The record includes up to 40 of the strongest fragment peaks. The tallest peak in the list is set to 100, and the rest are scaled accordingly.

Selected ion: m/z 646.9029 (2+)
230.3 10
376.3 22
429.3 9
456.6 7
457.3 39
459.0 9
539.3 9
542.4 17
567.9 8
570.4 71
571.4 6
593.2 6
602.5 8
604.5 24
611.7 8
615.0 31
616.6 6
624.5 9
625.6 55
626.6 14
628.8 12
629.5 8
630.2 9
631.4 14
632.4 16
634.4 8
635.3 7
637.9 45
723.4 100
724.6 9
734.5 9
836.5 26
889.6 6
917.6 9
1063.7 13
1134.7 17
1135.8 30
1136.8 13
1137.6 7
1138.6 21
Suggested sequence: (+229.16)-GK(+42.01)LPSYK(+229.16), 99%
Modified residues: a TMT 6/10/11-plex tag on the N-terminus, acetylation on K2 and a TMT 6/10/11-plex tag on K7 | Elemental formula: C55[13C]8H103N11[15N]2O15 | Precursor error: +0.5 ppm | Intensity explained: 49% | Bonds covered: 4 of 6 | Source protein: Cleavage stimulation factor subunit 3 (CSTF3, Q12996) | Protein's organism: Homo sapiens | Observed mass: 1291.791 Da | Order not shown by the fragments: G1-K2, P4-S5
Labelled peaks: y_1 (376.3), a_2 (429.3), b_2 (457.3), y_2 (539.3), a_3 (542.4), b_3 (570.4), b_3 iso1 (571.4), precursor-H2O++ (637.9), y_4 (723.4), y_4 iso1 (724.6), y_5 (836.5), a_6 (889.6), b_6 (917.6)

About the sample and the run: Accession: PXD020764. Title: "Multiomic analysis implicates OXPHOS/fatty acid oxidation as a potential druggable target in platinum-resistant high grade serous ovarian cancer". The biological material was derived from Homo sapiens. Protein cleavage by trypsin. Spectra were recorded on Orbitrap Fusion using CID fragmentation. Fragment m/z values are accurate only to about 0.5.